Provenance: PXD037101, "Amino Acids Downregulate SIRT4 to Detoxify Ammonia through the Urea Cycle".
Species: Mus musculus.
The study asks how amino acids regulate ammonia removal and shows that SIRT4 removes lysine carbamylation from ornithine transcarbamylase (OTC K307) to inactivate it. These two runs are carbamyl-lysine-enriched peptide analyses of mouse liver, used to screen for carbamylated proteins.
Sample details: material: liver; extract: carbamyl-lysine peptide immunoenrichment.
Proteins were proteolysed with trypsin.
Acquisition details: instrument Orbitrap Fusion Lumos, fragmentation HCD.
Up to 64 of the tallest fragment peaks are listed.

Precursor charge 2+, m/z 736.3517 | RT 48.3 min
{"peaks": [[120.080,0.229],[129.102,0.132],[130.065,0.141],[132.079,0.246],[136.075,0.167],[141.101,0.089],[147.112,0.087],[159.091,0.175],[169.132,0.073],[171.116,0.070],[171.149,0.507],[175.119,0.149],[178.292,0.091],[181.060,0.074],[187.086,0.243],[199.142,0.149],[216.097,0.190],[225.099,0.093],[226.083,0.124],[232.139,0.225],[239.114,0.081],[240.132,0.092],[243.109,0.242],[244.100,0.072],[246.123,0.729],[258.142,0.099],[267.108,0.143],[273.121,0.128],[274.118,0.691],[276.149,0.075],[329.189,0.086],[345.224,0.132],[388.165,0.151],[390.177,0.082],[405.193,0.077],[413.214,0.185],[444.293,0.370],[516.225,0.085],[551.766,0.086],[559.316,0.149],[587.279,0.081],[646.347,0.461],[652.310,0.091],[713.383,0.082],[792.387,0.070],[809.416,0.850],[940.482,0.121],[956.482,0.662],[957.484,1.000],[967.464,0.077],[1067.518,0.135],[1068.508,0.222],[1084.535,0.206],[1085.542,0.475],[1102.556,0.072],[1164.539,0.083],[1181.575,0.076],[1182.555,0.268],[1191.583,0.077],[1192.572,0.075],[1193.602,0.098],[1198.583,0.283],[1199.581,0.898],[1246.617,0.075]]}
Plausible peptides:
#1 SWNQFYSDVLGR | confident
Formula: C67H94N18O20
Mass error: -0.2 ppm
Neutral mass: 1470.689 Da
Stretches of unproven order: S1-W2
Labelled peaks: 809.416 is y7, 246.123 is a2, 274.118 is b2, 956.482 is y8, 646.347 is y6, 444.293 is y4, 1198.583 is y10, 243.109 is int. NQ, 120.080 is imm F, 232.139 is y2, 1084.535 is y9, 159.091 is imm W, 136.075 is imm Y, 388.165 is b3, 175.119 is y1, 559.316 is y5, 1067.518 is y9-NH3, 345.224 is y3, 516.225 is b4, 390.177 is int. NQF, 792.387 is y7-NH3